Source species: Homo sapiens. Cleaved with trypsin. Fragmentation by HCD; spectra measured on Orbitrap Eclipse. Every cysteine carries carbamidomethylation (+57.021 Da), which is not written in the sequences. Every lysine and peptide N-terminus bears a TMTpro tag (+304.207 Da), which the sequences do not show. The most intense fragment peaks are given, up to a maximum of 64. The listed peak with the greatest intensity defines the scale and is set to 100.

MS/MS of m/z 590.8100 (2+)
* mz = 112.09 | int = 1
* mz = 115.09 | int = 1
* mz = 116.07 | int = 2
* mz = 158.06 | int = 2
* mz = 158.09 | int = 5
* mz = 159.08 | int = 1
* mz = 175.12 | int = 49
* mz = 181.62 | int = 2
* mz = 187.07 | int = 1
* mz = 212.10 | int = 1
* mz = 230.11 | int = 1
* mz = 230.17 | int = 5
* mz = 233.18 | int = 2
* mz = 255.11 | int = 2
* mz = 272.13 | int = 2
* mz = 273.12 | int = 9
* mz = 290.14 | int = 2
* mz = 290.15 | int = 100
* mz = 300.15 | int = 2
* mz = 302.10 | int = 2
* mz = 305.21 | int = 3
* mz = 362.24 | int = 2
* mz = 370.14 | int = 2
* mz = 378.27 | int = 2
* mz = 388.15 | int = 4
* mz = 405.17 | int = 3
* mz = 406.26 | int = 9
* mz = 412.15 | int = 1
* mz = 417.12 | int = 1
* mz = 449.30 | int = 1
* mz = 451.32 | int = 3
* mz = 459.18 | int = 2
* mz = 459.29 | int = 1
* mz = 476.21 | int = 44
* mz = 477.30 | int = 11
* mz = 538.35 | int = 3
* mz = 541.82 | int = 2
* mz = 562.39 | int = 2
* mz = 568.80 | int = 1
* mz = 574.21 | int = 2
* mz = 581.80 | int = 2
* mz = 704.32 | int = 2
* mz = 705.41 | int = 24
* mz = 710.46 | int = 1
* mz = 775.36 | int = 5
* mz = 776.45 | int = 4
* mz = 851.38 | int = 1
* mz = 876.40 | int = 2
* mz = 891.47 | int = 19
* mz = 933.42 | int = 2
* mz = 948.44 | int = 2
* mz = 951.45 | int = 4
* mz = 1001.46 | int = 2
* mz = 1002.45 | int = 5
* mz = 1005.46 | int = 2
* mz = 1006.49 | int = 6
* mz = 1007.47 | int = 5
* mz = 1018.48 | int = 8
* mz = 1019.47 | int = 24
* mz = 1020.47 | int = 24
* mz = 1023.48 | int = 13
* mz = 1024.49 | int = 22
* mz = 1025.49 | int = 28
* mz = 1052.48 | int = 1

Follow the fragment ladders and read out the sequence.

Precursor m/z 590.8100 at 2+ works out to 1179.605 Da neutral mass.

y series, C-terminal residue first, counted from water plus a proton (19.018):
y1 175.12: +156.10 = R
y2 290.15: +115.03 = D
y3 405.17: +115.02 = D
y4 476.21: +71.04 = A
y6 704.32: +228.11 = tentatively D + L/I, or E + V, or M + P, order unknown
y7 775.36: +71.04 = A
What is left from the last y ion to MH+: 405.25 = T with the terminal +304.21

b series, N-terminal end first, starting from the mass of a proton (1.007):
b1 406.26: +405.25 = T with the terminal +304.21
b2 477.30: +71.04 = A
b4 705.41: +228.11 = tentatively D + L/I, or E + V, or M + P, order unknown
b5 776.45: +71.04 = A
b6 891.47: +115.02 = D
b7 1006.49: +115.02 = D
Delta (MH+ - H2O - last b): 156.11 = R

From these steps alone: TA<gap 228.11>ADDR.

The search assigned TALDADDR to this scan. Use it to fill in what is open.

Gap 228.11 -> LD (228.111)
Its calculated mass is 1179.606 Da, and the precursor gives 1179.605.

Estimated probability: 99%
Peak annotations:
175.12: y1 +R
290.15: y2 +D
405.17: y3 +D
476.21: y4 +A
704.32: y6 +LD
775.36: y7 +A
406.26: b1 +T
477.30: b2 +A
705.41: b4 +LD
776.45: b5 +A
891.47: b6 +D
1006.49: b7 +D
158.09: y1-NH3
272.13: y2-H2O
273.12: y2-NH3
388.15: y3-NH3
459.18: y4-NH3
574.21: y5-NH3
459.29: b2-H2O
378.27: a1
449.30: a2
562.39: a3
581.80: p-H2O 2+
159.08: internal DA-CO
187.07: internal DA
300.15: internal ALD
302.10: internal DAD
417.12: internal DADD
112.09: imm. R-NH3
305.21: intact tag